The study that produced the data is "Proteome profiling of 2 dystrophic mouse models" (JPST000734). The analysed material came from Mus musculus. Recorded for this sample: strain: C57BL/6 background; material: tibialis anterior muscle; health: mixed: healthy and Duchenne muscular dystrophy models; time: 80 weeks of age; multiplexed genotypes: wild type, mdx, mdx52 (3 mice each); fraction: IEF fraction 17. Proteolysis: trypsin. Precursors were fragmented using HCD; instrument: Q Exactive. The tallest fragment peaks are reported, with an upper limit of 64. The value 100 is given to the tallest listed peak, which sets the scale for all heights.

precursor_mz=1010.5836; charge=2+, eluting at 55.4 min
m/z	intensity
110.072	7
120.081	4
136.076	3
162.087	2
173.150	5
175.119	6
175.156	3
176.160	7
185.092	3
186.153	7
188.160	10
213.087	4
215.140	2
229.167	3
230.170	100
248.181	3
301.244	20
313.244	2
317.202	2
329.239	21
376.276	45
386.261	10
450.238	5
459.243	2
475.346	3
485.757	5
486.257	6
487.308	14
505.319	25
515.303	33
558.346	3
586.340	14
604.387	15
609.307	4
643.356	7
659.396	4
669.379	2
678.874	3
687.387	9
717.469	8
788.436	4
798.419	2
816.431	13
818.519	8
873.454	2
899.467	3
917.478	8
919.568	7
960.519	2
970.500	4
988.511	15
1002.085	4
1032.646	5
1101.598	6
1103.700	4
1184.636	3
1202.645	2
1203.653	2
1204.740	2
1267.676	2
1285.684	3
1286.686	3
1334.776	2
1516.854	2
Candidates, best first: {"(tmt)-VGEATETALTTLVEK(tmt)": "99%"}
Theoretical neutral mass: 2019.1505 Da
Explained intensity: 78%
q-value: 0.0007
Protein: Sarcoplasmic/endoplasmic reticulum calcium ATPase 1 (Atp2a1, Q8R429)
Location: 437-451
Observed mass: 2019.153 Da
Order taken from the database: none
Fragment assignments:
110.072	7	n/a
120.081	4	n/a
136.076	3	n/a
162.087	2	n/a
173.150	5	n/a
175.119	6	n/a
175.156	3	n/a
176.160	7	n/a
185.092	3	n/a
186.153	7	n/a
188.160	10	n/a
213.087	4	n/a
215.140	2	int LT
229.167	3	n/a
230.170	100	tag ion
248.181	3	n/a
301.244	20	a1
313.244	2	n/a
317.202	2	n/a
329.239	21	b1
376.276	45	y1
386.261	10	b2
450.238	5	n/a
459.243	2	n/a
475.346	3	n/a
485.757	5	n/a
486.257	6	n/a
487.308	14	a3
505.319	25	y2
515.303	33	b3
558.346	3	a4
586.340	14	b4
604.387	15	y3
609.307	4	n/a
643.356	7	n/a
659.396	4	a5
669.379	2	b5-H2O
678.874	3	n/a
687.387	9	b5
717.469	8	y4
788.436	4	a6
798.419	2	b6-H2O
816.431	13	b6
818.519	8	y5
873.454	2	n/a
899.467	3	b7-H2O
917.478	8	b7
919.568	7	y6
960.519	2	a8
970.500	4	b8-H2O
988.511	15	b8
1002.085	4	n/a
1032.646	5	y7
1101.598	6	b9
1103.700	4	n/a
1184.636	3	b10-H2O
1202.645	2	b10
1203.653	2	b10+i
1204.740	2	y9
1267.676	2	n/a
1285.684	3	b11-H2O
1286.686	3	b11-H2O+i
1334.776	2	n/a
1516.854	2	n/a